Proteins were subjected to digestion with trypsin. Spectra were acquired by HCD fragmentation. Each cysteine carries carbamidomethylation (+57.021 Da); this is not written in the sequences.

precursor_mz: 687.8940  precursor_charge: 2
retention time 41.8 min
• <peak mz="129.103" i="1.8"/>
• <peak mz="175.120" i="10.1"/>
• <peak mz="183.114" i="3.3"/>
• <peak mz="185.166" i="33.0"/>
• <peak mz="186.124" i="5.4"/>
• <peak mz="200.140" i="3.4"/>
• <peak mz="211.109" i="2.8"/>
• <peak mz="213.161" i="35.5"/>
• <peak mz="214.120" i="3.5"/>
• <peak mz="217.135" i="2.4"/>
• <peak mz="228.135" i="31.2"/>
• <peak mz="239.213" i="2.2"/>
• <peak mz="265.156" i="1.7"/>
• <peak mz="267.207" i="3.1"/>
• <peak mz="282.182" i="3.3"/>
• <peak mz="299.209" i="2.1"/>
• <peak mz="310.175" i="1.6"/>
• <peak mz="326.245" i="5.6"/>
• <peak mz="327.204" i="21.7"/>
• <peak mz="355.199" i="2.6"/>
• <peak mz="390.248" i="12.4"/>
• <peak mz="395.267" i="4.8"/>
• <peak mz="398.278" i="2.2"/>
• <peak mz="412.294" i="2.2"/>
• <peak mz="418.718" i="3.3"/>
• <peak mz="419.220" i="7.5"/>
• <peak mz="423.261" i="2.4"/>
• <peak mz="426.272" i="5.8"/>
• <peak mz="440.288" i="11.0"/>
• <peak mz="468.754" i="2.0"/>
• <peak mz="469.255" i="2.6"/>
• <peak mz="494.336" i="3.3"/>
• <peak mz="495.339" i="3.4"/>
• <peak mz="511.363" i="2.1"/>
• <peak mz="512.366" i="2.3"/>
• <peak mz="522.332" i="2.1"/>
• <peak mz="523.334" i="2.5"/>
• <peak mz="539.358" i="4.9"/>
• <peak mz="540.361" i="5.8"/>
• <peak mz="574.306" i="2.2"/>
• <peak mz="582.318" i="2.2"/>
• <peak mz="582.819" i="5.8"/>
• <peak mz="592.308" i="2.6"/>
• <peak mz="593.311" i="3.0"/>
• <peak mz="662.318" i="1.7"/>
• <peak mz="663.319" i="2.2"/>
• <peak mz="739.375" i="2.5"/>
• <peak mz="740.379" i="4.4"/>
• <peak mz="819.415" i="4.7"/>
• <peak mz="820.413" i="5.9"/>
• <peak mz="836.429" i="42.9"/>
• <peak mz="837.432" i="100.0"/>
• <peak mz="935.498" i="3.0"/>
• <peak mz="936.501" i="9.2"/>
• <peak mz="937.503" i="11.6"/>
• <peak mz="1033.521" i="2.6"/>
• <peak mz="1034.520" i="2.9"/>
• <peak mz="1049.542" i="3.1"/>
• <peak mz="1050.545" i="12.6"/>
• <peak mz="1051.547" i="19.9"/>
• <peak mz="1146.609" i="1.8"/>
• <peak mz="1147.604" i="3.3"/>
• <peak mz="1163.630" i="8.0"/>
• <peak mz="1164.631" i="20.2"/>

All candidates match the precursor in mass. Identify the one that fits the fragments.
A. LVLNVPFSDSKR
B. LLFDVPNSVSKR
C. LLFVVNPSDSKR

Pick A, LVLNVPFSDSKR.

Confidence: 99%
Ions assigned: 175.120 y1, 185.166 a2, 213.161 b2, 326.245 b3, 327.204 internal VLN, 390.248 y3, 412.294 a4, 418.718 y7^2, 423.261 b4-NH3, 426.272 internal VLNV, 440.288 b4, 511.363 a5, 522.332 b5-NH3, 539.358 b5, 592.308 y5, 662.318 internal PFSDSK, 739.375 y6, 836.429 y7, 935.498 y8, 1049.542 y9